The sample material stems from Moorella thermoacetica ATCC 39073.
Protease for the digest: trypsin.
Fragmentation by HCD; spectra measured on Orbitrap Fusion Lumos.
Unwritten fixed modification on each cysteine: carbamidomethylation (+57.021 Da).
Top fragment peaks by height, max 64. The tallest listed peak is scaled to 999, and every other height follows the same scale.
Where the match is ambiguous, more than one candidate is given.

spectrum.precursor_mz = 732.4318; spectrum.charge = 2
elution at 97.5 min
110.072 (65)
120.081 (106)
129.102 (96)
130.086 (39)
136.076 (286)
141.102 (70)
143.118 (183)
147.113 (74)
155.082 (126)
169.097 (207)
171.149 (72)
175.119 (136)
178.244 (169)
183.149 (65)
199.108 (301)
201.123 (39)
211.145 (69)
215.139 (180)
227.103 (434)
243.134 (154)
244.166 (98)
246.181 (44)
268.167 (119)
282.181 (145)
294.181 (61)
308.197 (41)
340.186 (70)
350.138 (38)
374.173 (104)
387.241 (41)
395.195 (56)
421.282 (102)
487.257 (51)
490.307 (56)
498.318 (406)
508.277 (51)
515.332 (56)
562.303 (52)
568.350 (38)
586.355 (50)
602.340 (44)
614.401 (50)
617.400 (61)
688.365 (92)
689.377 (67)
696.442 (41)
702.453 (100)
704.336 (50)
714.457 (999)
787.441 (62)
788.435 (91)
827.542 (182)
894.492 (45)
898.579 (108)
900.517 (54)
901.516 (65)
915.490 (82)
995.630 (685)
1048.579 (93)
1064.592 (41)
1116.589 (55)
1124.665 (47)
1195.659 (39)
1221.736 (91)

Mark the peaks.
mz,ion
120.081,imm(F)
129.102,y1-H2O
130.086,y1-NH3
141.102,int. PA-CO
147.113,y1
169.097,int. PA
183.149,int. LP-CO
199.108,int. EP-CO
211.145,int. LP
215.139,a2
227.103,int. EP
243.134,b2
282.181,int. PAL
294.181,y2
308.197,int. LPP
340.186,b3
395.195,int. PEPA
421.282,int. LPPL
498.318,y9 2+
508.277,int. PEPAL
568.350,int. PPLIF
617.400,y5
714.457,y6
827.542,y7
898.579,y8
995.630,y9
1124.665,y10
1221.736,y11

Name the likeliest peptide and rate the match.
LEPEPALPPLIFK [99%]

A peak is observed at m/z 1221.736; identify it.
The signal at m/z 1221.736 corresponds to y11, namely the last 11 residues (PEPALPPLIFK), charge 1+.

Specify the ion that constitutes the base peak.
The m/z 714.457 peak is y6, meaning the last 6 residues (PPLIFK), charge 1+.

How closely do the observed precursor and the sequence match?
The error is +3.8 ppm, given a calculated m/z of 732.4291.